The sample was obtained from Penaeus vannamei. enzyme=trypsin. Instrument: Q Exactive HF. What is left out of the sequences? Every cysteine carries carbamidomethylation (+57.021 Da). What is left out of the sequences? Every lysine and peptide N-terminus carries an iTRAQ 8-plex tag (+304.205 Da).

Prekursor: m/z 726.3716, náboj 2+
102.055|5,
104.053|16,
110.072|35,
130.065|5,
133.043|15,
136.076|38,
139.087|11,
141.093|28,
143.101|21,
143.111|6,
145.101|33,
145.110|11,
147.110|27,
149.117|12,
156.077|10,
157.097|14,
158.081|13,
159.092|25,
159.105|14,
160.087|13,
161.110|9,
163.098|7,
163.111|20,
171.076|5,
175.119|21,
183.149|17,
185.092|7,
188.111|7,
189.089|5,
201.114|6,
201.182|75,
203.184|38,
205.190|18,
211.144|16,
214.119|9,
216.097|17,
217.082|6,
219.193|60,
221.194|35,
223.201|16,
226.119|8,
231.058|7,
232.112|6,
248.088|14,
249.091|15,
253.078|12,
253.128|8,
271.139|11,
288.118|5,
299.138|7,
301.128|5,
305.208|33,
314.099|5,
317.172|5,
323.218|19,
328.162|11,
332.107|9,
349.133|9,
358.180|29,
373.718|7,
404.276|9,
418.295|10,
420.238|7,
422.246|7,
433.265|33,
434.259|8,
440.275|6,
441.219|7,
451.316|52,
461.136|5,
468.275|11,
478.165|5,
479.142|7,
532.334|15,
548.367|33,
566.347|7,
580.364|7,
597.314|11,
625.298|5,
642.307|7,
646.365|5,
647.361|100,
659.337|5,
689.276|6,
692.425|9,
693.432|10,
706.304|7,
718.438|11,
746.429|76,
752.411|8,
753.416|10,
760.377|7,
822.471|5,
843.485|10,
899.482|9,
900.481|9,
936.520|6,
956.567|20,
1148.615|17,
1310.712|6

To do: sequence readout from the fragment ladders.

Since the precursor at m/z 726.3716 has charge 2+, its neutral mass is 1450.729 Da.

The y-ion series, read from the C-terminus, with a start of 19.018 (water plus a proton):
y2 248.088: +229.070 = possibly D + N
y3 349.133: +101.045 = T
y? 706.304: +357.171 = an unresolved gap
From the last y ion to the intact peptide (MH+): 745.43 = an unresolved gap

b series, N-terminal residue first, counted from a proton (1.007):
b1 433.265: +432.258 = Q with the terminal +304.21
b2 532.334: +99.069 = V
b3 647.361: +115.027 = D
b4 746.429: +99.068 = V
b5 843.485: +97.056 = P
b6 956.567: +113.082 = L/I

Given the precursor mass, the b ion at 956.567 and the y ion at 349.133 break bonds that are 147.04 apart: M(+15.99)

Combined: QVDVPLM(ox)T[gap 229.070]. These steps give only the mass of each gap. I and L are not distinguished.

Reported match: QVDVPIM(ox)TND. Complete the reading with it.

- ND: calculated 229.070, observed 229.070
Calculated mass 1450.728 Da; observed 1450.729 Da.

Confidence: 0.99
Assignments: b3 = 647.361, b4 = 746.429, b1 = 433.265, cleaved tag = 305.208, int PIM(ox) = 358.180, b6 = 956.567, imm(M) = 104.053, b2 = 532.334, y2 = 248.088, a4 = 718.438, b5 = 843.485, y3-NH3 = 332.107, y3 = 349.133, y6 = 706.304, y4-NH3 = 479.142, y2-NH3 = 231.058, y6-CH4SO = 642.307, y6-NH3 = 689.276